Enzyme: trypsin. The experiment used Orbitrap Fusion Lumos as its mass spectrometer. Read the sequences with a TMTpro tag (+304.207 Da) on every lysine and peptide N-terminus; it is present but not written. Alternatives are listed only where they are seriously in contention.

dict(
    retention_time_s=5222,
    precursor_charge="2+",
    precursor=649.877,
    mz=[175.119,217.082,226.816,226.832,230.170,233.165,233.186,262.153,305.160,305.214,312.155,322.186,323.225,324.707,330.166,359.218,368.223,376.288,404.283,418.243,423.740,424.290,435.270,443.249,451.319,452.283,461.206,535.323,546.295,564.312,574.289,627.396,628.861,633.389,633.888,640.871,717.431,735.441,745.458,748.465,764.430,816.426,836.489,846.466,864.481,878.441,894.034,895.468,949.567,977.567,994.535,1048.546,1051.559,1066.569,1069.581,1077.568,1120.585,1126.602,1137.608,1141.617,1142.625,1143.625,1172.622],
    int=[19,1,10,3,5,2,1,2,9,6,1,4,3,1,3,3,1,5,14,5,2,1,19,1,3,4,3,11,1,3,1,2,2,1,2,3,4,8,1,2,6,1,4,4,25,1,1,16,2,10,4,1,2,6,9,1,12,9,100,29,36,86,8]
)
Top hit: VMLSELFR
Match confidence: 0.99
Lower-ranked matches: none
PTMs: only the fixed ones
Monoisotopic mass: 1297.7389 Da
Measured neutral mass: 1297.739 Da
Residues the ladder does not order: L3-S4
Fragment annotation: 175.119 y1 | 305.160 y2-NH3 | 305.214 tag ion | 312.155 int. LSE-H2O | 322.186 y2 | 330.166 int. LSE | 376.288 a1 | 404.283 b1 | 418.243 y3-NH3 | 435.270 y3 | 443.249 int. LSEL | 461.206 int. MLSE | 535.323 b2 | 564.312 y4 | 640.871 precursor-H2O²⁺ | 717.431 b4-H2O | 735.441 b4 | 764.430 y6 | 836.489 a5 | 846.466 b5-H2O | 864.481 b5 | 878.441 y7-NH3 | 895.468 y7 | 949.567 a6 | 977.567 b6